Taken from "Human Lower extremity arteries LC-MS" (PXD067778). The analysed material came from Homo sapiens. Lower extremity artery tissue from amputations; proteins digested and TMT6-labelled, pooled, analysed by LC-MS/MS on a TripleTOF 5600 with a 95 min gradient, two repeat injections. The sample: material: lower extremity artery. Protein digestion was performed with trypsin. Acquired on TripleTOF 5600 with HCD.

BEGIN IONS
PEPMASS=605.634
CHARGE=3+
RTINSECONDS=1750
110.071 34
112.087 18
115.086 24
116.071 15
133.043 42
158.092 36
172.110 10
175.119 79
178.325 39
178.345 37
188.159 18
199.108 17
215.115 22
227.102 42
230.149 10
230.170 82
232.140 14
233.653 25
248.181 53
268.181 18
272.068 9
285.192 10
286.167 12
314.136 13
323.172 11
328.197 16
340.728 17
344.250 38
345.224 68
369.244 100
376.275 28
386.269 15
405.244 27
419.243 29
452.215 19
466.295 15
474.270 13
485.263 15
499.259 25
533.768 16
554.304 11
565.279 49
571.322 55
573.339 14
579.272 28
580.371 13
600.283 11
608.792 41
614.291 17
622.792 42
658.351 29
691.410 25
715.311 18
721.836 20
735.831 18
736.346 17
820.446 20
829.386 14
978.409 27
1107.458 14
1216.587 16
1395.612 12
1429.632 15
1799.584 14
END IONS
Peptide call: (tmt)-RPPQEC(cam)C(cam)SPELGR (99%)
PTMs: a TMT 6/10/11-plex tag on the N-terminus, carbamidomethylation on C6 and carbamidomethylation on C7 | Molecular formula: C71[13C]4H124N23[15N]O24S2 | Monoisotopic mass: 1813.8766 Da | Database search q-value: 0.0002 | Order not fixed by the main ion series: none
Peak identities: cleaved tag = 230.170, y1 = 175.119, y3 = 345.224, y5 = 571.322, imm. C(cam) = 133.043, b8++ = 622.792, internal-PE = 227.102, y1-NH3 = 158.092, y6 = 658.351, b5++ = 419.243, b7++ = 579.272, y8 = 978.409, b2-NH3++ = 233.653, b4-NH3 = 691.410, b6++ = 499.259, y2-NH3 = 215.115, b5-NH3 = 820.446, internal-PPQE = 452.215, b10++ = 735.831, y12++ = 715.311, imm. R-NH3 = 112.087, internal-PE-CO = 199.108, y3-NH3 = 328.197, b2-NH3 = 466.295, y12 = 1429.632, b1 = 386.269, y9 = 1107.458, y2 = 232.140, b3 = 580.371, internal-SPE = 314.136, y4 = 474.270, y5++ = 286.167, internal-PPQ = 323.172